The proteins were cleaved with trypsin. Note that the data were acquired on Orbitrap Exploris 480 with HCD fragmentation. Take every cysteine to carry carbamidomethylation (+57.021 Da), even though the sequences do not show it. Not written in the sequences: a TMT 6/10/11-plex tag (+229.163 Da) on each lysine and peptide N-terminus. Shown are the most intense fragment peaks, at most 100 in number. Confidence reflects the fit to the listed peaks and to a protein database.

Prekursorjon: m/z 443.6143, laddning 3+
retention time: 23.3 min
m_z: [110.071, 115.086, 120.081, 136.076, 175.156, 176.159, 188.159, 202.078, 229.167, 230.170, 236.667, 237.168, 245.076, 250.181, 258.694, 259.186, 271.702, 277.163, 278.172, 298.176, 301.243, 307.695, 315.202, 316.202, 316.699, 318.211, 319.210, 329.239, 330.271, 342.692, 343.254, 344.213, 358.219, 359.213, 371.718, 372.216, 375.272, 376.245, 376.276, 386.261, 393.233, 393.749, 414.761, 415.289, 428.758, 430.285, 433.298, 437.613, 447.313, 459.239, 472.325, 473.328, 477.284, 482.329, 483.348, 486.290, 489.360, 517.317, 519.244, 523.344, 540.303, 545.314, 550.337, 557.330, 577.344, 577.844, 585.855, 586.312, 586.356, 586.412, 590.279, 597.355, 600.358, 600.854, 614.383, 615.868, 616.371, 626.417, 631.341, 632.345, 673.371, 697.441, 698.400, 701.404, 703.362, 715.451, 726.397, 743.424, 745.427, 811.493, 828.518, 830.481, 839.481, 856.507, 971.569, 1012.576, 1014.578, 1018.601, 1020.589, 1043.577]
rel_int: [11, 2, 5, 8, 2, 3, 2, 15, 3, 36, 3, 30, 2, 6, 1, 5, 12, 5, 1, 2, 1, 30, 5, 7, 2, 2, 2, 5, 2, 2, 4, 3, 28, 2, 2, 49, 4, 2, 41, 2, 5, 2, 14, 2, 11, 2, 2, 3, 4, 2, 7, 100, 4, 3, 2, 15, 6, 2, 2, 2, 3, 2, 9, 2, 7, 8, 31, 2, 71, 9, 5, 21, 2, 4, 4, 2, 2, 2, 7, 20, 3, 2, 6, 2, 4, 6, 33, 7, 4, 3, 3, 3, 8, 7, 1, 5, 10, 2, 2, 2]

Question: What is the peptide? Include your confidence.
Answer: LRDELPK
Estimated confidence: 99%

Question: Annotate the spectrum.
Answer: intact tag (230.170), y2++ (237.168), internal-DE (245.076), b2++ (250.181), b3++ (307.695), b1 (343.254), b4++ (372.216), y1 (376.276), b5++ (428.758), parent-H2O+++ (437.613), y2 (473.328), b6++ (477.284), b2-NH3 (482.329), y3 (586.412), b3-NH3 (597.355), b3 (614.383), y4-H2O (697.441), y4 (715.451), b4-NH3 (726.397), b4 (743.424), a5 (828.518), y5 (830.481), b5-NH3 (839.481), b5 (856.507)

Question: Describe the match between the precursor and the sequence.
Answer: A theoretical m/z of 443.6149 puts the error at -1.4 ppm.